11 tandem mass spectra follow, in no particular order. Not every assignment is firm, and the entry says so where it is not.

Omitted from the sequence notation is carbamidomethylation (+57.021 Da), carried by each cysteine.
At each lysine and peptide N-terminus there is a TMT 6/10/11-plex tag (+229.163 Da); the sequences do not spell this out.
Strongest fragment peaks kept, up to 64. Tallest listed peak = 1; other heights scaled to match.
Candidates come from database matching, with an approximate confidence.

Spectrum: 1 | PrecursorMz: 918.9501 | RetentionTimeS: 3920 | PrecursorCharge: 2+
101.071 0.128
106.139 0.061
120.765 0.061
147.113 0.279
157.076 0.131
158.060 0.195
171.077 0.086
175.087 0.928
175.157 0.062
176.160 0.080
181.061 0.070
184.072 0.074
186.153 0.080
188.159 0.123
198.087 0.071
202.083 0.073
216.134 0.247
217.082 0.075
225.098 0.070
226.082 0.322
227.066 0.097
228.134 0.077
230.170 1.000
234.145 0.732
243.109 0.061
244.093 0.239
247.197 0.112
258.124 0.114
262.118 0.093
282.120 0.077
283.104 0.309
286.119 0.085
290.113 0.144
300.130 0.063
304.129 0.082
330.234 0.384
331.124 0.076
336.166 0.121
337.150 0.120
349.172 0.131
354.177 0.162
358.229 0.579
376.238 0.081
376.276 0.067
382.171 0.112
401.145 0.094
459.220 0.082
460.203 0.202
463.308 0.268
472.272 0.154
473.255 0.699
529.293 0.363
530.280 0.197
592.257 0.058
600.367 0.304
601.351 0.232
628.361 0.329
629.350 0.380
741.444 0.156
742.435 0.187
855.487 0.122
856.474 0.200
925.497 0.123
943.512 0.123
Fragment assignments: no assignments
Candidate: unknown

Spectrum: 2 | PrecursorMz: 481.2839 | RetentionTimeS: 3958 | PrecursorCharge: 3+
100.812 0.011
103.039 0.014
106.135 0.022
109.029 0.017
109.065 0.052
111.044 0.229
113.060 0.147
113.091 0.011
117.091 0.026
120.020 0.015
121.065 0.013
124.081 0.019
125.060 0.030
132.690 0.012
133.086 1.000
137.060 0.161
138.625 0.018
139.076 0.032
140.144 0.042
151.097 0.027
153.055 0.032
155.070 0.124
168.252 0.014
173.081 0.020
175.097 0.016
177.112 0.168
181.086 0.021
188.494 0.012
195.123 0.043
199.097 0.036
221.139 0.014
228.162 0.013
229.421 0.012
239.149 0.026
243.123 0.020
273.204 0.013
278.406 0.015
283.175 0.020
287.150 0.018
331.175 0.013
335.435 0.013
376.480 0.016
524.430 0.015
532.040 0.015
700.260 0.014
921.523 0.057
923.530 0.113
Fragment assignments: no assignments
Candidate: no peptide assigned

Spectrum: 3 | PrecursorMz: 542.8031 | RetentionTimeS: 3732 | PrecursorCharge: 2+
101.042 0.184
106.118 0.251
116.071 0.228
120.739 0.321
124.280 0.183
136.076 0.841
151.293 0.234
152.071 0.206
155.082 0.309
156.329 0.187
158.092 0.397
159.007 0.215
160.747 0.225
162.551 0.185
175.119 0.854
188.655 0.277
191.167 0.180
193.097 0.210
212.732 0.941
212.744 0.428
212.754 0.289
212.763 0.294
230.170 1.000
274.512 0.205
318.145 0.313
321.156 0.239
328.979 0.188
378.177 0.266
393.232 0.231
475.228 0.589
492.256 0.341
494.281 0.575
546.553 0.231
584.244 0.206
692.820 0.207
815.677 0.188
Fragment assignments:
175.119	y1 +R
492.256	y4 +PGY
393.232	b1 +Y
494.281	b2 +T
158.092	y1-NH3
321.156	y2-NH3
378.177	y3-NH3
475.228	y4-NH3
318.145	internal PGY
136.076	imm Y
230.170	whole tag
Candidate: YTVPGYR 0.45

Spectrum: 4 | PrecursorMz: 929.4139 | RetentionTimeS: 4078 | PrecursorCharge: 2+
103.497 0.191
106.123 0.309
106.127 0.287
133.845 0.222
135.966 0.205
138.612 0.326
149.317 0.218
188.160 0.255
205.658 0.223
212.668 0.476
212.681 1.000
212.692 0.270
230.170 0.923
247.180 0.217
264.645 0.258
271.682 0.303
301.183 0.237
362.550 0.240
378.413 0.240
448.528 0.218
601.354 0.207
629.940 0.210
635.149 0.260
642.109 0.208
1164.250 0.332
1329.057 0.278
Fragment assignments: no assignments
Candidate: no reliable match

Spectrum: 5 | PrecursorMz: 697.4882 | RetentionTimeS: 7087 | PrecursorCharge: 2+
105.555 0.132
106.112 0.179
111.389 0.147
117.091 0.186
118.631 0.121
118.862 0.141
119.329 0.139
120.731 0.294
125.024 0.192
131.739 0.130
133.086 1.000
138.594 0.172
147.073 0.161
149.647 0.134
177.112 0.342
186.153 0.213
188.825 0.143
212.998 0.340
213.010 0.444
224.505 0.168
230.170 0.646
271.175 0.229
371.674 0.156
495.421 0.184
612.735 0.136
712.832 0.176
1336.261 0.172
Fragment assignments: no assignments
Candidate: no peptide assigned

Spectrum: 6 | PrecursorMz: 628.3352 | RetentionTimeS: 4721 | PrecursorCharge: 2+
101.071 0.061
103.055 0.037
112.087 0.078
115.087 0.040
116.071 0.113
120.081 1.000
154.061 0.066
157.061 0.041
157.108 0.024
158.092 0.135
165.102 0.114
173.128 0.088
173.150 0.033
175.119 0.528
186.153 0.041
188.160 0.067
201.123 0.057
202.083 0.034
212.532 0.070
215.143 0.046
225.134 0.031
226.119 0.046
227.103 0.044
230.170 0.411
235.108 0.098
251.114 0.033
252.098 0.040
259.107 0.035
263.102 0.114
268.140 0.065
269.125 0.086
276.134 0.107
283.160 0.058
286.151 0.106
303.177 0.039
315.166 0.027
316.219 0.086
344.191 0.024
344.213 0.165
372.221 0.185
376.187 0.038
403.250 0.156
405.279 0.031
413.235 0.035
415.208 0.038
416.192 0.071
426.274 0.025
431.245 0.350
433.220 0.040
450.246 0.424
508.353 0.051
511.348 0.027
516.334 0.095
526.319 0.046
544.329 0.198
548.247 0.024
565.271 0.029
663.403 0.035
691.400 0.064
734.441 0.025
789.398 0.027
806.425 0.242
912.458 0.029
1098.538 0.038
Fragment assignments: no assignments
Candidate: no confident match

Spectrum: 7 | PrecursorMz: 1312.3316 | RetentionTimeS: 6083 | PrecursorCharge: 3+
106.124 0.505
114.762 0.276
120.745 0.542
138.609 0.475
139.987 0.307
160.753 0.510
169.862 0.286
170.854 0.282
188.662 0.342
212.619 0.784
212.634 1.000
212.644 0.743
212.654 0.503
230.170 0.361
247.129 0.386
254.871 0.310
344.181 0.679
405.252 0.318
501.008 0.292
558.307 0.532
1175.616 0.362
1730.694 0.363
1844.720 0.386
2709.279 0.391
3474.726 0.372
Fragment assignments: no assignments
Candidate: no peptide assigned

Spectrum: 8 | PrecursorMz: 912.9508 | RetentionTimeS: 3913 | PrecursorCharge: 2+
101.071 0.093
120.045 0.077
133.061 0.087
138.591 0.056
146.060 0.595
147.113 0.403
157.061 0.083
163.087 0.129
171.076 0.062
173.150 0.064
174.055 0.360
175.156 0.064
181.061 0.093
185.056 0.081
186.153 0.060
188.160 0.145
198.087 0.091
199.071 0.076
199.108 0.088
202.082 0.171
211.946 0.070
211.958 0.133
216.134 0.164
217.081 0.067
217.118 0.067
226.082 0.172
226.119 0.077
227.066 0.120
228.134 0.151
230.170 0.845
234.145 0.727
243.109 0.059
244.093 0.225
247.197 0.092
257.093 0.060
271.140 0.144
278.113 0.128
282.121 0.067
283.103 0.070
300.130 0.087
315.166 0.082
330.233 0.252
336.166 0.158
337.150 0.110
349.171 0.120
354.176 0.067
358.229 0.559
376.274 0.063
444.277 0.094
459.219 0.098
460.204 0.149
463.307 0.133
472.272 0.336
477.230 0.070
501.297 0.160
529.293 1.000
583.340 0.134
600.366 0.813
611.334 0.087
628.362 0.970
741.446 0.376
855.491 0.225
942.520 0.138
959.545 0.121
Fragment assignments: no assignments
Candidate: no reliable match

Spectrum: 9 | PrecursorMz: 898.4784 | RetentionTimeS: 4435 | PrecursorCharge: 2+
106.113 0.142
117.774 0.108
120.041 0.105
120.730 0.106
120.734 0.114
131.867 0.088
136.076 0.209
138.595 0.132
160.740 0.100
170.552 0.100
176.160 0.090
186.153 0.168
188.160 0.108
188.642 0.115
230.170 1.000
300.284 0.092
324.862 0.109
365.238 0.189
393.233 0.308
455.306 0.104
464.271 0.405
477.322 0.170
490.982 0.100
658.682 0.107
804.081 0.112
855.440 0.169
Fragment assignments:
477.322	y2 +TK
393.233	b1 +Y
464.271	b2 +A
855.440	b5 +LYD
365.238	a1
136.076	imm Y
230.170	whole tag
Candidate: YALYDATYETK 0.65

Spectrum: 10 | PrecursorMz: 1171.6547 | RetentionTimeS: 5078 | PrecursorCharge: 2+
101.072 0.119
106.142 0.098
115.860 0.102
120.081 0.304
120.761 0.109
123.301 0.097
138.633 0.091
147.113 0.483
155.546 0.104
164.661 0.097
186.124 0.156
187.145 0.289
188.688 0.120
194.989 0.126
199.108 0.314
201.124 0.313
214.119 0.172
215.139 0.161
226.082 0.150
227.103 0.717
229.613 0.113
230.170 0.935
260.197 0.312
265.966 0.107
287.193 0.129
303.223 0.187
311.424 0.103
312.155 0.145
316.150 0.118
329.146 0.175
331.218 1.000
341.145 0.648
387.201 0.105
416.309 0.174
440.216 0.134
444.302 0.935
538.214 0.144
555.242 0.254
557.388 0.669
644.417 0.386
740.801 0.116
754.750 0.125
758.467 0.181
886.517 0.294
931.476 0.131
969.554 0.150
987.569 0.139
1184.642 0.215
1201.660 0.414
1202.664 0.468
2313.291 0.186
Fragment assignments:
331.218	b1 +T
444.302	b2 +L
557.388	b3 +L
644.417	b4 +S
303.223	a1
416.309	a2
214.119	internal VGG
101.072	imm Q
120.081	imm F
230.170	whole tag
Candidate: TLLSVGGWNFGSQRFSK 0.60

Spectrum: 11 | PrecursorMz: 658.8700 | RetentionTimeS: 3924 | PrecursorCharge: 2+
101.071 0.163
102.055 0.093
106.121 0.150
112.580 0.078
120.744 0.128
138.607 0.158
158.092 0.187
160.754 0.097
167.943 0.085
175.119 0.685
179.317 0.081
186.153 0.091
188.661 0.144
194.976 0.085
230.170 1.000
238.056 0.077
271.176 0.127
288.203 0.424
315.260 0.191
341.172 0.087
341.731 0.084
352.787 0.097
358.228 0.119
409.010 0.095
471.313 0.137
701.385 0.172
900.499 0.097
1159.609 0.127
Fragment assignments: no assignments
Candidate: unassigned

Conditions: Origin (species): Homo sapiens. The study asks how N-glycosylation and ER quality control factors limit plasma membrane trafficking of PMP22 and its Charcot-Marie-Tooth disease variants. Myc-tagged wild type, glycosylation-deficient N41Q and unstable L16P PMP22 were expressed in HEK293 cells and co-immunoprecipitated with anti-myc beads; interacting proteins were quantified by TMT 6-plex against mock (untagged) controls. Experimental condition: strain: HEK293; material: cell lysate; treatment: anti-myc co-immunoprecipitation (PMP22 bait); extract: anti-myc immunoprecipitate; method: TMT 6-plex, MudPIT LC-MS/MS. For digestion, trypsin was used. Ion dissociation was performed by HCD.